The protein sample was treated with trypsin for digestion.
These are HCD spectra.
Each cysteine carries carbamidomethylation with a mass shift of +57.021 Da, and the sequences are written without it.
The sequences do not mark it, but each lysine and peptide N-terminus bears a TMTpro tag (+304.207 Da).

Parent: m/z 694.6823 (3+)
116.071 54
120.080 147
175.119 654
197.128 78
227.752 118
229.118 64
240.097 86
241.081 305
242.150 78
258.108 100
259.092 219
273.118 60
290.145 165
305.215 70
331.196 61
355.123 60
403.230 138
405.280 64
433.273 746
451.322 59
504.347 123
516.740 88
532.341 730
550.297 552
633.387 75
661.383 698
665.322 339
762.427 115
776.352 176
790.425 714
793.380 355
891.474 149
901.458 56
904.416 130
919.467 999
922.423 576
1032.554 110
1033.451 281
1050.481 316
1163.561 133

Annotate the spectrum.
175.119: y1 | 290.145: y2 | 403.230: y3 | 550.297: y4 | 665.322: y5 | 793.380: y6 | 922.423: y7 | 1050.481: y8 | 1163.561: y9 | 433.273: b1 | 532.341: b2 | 661.383: b3 | 790.425: b4 | 919.467: b5 | 1032.554: b6 | 273.118: y2-NH3 | 776.352: y6-NH3 | 904.416: y7-H2O | 1033.451: y8-NH3 | 516.740: y8-H2O(2+) | 901.458: b5-H2O | 405.280: a1 | 504.347: a2 | 633.387: a3 | 762.427: a4 | 891.474: a5 | 229.118: int VE | 240.097: int QE-H2O | 241.081: int EE-H2O | 242.150: int LQ | 258.108: int QE | 259.092: int EE | 120.080: Imm-F | 305.215: tag ion

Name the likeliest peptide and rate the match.
QVEEELQEQDFLDR (0.99)

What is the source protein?
Polyadenylate-binding protein-interacting protein 2B (PAIP2B, Q9ULR5), residues 46 to 59.

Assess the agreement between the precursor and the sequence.
Theoretical m/z = 694.6819, thus error = +0.6 ppm.

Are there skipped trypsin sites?
The peptide contains none.